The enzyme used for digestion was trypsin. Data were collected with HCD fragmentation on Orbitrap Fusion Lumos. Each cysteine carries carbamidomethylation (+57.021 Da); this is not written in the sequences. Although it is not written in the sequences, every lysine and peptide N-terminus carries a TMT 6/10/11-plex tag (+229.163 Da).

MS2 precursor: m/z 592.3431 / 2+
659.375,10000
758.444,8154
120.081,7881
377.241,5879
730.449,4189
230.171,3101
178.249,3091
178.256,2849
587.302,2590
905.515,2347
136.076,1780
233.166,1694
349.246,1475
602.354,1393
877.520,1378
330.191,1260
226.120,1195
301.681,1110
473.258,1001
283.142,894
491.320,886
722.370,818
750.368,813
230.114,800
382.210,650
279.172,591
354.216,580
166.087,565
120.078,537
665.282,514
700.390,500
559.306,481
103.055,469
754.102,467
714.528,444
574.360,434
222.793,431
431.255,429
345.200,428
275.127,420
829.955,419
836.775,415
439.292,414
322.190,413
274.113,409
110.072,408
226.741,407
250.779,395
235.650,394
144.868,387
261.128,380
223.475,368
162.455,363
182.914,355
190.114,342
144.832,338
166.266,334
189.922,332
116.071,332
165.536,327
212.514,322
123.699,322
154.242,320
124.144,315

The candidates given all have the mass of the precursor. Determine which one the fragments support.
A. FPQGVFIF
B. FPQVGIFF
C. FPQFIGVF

Answer: A

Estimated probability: 99%
Peaks accounted for: Imm-F = 120.081 | y1+ = 166.087 | int PQ = 226.120 | whole tag = 230.171 | y2+ = 279.172 | int PQG = 283.142 | a1+ = 349.246 | b1+ = 377.241 | int PQGV = 382.210 | a3+ = 574.360 | b3+ = 602.354 | b4+ = 659.375 | a5+ = 730.449 | b5+ = 758.444 | a6+ = 877.520 | b6+ = 905.515